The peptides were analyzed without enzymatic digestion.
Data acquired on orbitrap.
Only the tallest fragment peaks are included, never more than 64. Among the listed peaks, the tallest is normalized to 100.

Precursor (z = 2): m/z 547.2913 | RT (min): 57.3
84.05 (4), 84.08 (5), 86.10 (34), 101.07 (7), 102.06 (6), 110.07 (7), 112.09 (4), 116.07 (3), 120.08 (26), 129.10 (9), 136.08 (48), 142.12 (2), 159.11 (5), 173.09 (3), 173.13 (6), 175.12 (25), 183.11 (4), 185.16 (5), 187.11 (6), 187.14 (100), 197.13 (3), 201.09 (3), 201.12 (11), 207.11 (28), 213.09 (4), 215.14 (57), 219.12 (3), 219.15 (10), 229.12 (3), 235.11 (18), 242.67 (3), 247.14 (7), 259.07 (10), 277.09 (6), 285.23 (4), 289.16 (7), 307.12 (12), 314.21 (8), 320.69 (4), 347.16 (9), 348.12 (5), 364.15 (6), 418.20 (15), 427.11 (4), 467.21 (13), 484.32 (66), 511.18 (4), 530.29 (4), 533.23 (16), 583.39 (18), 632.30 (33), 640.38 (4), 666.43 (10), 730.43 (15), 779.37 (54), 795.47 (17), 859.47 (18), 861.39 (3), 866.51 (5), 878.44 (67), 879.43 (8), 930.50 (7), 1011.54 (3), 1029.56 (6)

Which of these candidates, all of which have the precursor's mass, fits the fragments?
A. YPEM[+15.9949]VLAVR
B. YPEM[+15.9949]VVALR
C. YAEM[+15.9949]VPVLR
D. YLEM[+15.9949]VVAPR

C fits best. Matched ions (b and y): 2 for A, 2 for B, 10 for C and 2 for D.

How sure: 0.99
Matched peaks:
84.05  immonium E-H2O
86.10  immonium L/I
102.06  immonium E
112.09  immonium R-NH3
136.08  immonium Y
175.12  y(1)
207.11  a(2)
235.11  b(2)
242.67  y(4)²⁺
348.12  internal-AEM[+15.9949]
364.15  b(3)
484.32  y(4)
511.18  b(4)
583.39  y(5)
666.43  y(6)-CH4SO
730.43  y(6)
795.47  y(7)-CH4SO
859.47  y(7)
866.51  y(8)-CH4SO
930.50  y(8)
Probably mixed in: TIVFVDENR, charge 2, m/z 546.79; its peaks: b(2) 215.14, y(2) 289.16, b(3) 314.21, y(3) 418.20, y(4) 533.23, y(5) 632.30, y(6) 779.37, y(7) 878.44